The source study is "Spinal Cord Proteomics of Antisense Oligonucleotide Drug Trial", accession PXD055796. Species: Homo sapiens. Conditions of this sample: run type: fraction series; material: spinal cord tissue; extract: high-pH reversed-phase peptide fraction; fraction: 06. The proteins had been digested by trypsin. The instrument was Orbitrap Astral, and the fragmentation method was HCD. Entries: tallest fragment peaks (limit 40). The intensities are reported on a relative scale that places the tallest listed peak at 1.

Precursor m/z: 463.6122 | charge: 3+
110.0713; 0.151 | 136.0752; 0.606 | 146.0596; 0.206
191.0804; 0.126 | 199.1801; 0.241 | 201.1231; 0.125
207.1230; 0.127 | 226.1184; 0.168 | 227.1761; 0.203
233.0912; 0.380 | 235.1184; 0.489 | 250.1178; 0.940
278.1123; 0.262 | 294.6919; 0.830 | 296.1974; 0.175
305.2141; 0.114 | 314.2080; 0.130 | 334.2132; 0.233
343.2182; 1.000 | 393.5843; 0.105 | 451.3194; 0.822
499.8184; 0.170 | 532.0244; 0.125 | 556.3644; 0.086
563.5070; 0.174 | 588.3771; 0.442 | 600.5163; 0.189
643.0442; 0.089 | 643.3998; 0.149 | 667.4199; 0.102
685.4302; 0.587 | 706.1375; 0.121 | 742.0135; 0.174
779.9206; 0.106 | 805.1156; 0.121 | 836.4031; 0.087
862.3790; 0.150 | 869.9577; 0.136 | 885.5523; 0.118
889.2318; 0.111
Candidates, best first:
1) NYLLSLPHK(+304.21)	firm
Calculated mass: 1387.8148 Da
Backbone bonds with an ion: 6 of 8
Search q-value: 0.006
Source protein: Mitogen-activated protein kinase 1 (MAPK1, P28482)
Position in protein: 262-270
Organism: Homo sapiens
Identified fragments: [(110.0713, "imm(H)"), (136.0752, "imm(Y)"), (199.1801, "internal LL-CO"), (201.1231, "internal LS"), (207.1230, "internal PH-CO"), (227.1761, "internal LL"), (235.1184, "internal PH"), (250.1178, "a2"), (278.1123, "b2"), (294.6919, "y2++"), (296.1974, "internal LLS-H2O"), (305.2141, "cleaved tag"), (314.2080, "internal LLS"), (343.2182, "y3++"), (451.3194, "y1"), (499.8184, "y6++"), (556.3644, "y7++"), (588.3771, "y2"), (667.4199, "y3-H2O"), (685.4302, "y3"), (885.5523, "y5")]